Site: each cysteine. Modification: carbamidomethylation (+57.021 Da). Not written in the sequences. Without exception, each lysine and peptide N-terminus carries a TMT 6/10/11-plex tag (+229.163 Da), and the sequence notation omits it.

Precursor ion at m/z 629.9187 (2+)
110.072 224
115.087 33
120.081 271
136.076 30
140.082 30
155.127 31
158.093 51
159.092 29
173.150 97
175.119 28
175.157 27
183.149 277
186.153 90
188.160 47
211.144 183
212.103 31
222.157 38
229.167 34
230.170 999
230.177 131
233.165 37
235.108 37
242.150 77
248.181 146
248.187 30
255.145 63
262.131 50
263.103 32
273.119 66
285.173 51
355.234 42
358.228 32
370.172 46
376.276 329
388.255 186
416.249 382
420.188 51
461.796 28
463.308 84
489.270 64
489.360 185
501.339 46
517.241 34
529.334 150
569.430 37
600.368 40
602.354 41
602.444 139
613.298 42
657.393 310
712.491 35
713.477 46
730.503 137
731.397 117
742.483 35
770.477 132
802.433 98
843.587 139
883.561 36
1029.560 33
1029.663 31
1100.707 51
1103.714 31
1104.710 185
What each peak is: immonium W at 159.092, intact tag at 230.170, internal LAG at 242.150, internal LAGL at 355.234, y1 at 376.276, a1 at 388.255, b1 at 416.249, y2 at 489.360, a2 at 501.339, b2 at 529.334, b3 at 600.368, y3 at 602.444, b4 at 657.393, y5-17 at 713.477, y5 at 730.503, a5 at 742.483, b5 at 770.477, y6 at 843.587, b6 at 883.561
Top hit: WLAGLLK
ID confidence: 0.99
PTMs: only the fixed ones
Formula: C56[13C]8H105N11[15N]2O12
Calculated monoisotopic mass: 1257.8215 Da
Error: +1.1 ppm
Backbone bonds with an ion: 6 of 6
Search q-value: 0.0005
Source protein: Lengsin (LGSN, Q5TDP6)
Residues: 344-350
Taxon: Homo sapiens
Observed mass: 1257.823 Da

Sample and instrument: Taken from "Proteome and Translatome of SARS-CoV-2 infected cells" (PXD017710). Origin (species): Homo sapiens. Sample details: run type: fraction series; material: cells; fraction: 8. The digestion used trypsin. Acquisition details: instrument Q Exactive HF, fragmentation HCD.